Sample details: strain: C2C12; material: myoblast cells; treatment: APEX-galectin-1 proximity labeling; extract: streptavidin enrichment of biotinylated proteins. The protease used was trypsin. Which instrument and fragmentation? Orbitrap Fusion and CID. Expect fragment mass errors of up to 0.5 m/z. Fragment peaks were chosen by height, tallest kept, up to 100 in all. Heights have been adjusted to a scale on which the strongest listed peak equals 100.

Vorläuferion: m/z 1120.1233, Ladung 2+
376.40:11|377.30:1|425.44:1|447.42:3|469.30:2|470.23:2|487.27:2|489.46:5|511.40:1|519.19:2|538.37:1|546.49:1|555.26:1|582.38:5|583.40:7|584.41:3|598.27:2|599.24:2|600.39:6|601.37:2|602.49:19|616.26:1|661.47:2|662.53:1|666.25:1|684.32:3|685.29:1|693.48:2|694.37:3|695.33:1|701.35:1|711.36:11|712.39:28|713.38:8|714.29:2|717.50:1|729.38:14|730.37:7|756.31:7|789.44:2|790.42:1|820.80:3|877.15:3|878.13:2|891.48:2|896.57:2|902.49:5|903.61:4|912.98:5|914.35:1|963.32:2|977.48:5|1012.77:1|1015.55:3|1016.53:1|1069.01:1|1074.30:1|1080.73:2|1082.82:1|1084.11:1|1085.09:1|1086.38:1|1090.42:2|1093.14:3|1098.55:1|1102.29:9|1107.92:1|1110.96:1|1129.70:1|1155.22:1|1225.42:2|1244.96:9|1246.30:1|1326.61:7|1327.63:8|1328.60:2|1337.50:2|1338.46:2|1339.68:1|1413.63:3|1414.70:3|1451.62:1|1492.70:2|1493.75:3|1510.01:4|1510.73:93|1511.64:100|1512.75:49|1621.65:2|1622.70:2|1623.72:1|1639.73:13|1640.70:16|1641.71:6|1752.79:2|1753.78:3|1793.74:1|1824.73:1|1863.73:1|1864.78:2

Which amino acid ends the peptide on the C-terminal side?
Lysine, symbol K.

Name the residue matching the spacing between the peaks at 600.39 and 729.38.
Taking the difference yields 128.99, in agreement with glutamate (E), residue mass 129.04.

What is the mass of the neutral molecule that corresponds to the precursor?
2238.232 Da, obtained as 2 × (m/z − 1.00728).

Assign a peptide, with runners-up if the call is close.
1) NTAEALEPSPTLILQDVAK[+229.1629] (0.99)

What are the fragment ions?
376.40 [y1], 447.42 [y2], 661.47 [y4], 789.44 [y5], 902.49 [y6], 1015.55 [y7], 1326.61 [y10], 1413.63 [y11], 1510.73 [y12], 1639.73 [y13], 1752.79 [y14], 877.15 [y14^2], 600.39 [b6], 729.38 [b7], 1337.50 [b13], 1493.75 [y12-NH3], 582.38 [b6-H2O], 711.36 [b7-H2O], 712.39 [b7-NH3], 377.30 [y1 iso1], 601.37 [b6 iso1], 662.53 [y4 iso1], 713.38 [b7-NH3 iso1], 730.37 [b7 iso1], 790.42 [y5 iso1], 1016.53 [y7 iso1], 1338.46 [b13 iso1], 1414.70 [y11 iso1], 1511.64 [y12 iso1], 1640.70 [y13 iso1]

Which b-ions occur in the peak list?
b6, b7 and b13.